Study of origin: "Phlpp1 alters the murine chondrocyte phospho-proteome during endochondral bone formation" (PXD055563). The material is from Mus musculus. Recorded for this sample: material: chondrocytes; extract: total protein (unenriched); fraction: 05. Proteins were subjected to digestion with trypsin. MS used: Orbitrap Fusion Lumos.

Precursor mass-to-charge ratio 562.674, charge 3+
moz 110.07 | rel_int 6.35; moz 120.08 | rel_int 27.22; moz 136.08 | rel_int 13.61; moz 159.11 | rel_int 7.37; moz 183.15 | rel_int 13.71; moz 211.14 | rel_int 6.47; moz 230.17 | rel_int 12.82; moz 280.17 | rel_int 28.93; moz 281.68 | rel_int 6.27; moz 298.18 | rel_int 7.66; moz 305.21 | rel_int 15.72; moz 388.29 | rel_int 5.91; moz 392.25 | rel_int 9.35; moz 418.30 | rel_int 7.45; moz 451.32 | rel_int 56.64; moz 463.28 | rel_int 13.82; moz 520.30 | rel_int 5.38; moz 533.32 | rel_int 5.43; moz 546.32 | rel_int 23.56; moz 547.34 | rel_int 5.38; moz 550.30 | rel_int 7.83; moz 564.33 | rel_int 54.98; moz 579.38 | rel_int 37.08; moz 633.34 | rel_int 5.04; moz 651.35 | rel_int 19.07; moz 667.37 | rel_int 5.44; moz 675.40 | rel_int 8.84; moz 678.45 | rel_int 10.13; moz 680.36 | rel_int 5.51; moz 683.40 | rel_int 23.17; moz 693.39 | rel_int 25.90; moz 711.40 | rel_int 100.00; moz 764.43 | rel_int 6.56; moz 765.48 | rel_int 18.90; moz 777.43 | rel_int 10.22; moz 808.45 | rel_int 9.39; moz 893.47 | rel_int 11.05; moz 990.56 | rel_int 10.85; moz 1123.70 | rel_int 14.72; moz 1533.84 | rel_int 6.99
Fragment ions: y1 at 451.32; y2 at 579.38; y3 at 678.45; y4 at 765.48; b1 at 392.25; b2 at 463.28; b3 at 564.33; b4 at 711.40; b5 at 808.45; y2-NH3^2+ at 281.68; b3-H2O at 546.32; b4-H2O at 693.39; b7-H2O at 990.56; a4 at 683.40; internal PL-CO at 183.15; internal PL at 211.14; internal PLS-H2O at 280.17; internal PLS at 298.18; imm(F) at 120.08; tag ion at 305.21
What it could be:
#1 (tmtpro)-SATFPLSVQK(tmtpro) (99%)
Modified residues: a TMTpro tag on the N-terminus and a TMTpro tag on K10
Formula: C65[13C]14H130N14[15N]4O21
Explained intensity: 75%
Source protein: Probable ATP-dependent RNA helicase DDX6 (Ddx6, P54823)
Observed mass: 1685.000 Da